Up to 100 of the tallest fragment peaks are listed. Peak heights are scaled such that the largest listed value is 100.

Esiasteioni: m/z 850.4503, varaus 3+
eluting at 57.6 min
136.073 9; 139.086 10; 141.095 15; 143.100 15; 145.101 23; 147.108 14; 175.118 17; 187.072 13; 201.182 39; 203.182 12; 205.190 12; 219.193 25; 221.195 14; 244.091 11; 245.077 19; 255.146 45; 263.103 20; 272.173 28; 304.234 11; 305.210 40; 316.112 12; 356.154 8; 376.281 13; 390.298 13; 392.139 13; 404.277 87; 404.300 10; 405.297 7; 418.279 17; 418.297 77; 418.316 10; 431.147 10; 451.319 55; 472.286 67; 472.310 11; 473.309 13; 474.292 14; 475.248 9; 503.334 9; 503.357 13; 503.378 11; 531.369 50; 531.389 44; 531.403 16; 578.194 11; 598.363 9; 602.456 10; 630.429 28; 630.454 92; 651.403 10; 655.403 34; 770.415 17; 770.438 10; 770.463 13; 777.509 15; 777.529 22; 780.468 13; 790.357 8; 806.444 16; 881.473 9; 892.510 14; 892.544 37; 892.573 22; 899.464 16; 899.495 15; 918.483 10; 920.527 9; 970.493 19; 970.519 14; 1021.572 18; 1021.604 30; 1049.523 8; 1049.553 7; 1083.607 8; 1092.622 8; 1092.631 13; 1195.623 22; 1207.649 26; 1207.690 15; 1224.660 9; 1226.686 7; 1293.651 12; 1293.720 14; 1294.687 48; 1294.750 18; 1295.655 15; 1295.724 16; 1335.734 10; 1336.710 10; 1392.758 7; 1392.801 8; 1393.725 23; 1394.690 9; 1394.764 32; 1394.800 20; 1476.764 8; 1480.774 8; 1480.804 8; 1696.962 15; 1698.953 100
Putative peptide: [iTRAQ8plex]-ILVFDEADQMLAEDGFK[iTRAQ8plex] [99%]
Modifications: an iTRAQ 8-plex tag on the N-terminus and an iTRAQ 8-plex tag on K17
Elemental formula: C101[13C]14H181N25[15N]2O35S
Monoisotopic mass: 2548.3345 Da
Intensity explained: 26%
Bond coverage: 15 of 16
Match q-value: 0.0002
Measured neutral mass: 2548.329 Da
Residues whose order the peaks leave open: G15-F16
Identified fragments: int DEA 316.112, a1 390.298, b1 418.297, y1 451.319, a2 503.378, b2 531.389, a3 602.456, b3 630.454, y3 655.403, y4 770.438, b4 777.509, y5-H2O 881.473, b5 892.544, y5 899.464, y6 970.519, b6 1021.572, y7 1083.607, b7 1092.622, b8 1207.649, b9 1335.734

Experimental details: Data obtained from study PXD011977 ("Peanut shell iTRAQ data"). This one is from Arachis hypogaea. Sample details: run type: fraction series; material: shell; extract: high-pH reversed-phase peptide fraction; itraq channels: mixed treatment conditions. The proteins were cleaved with trypsin. MS/MS acquired on TripleTOF 5600.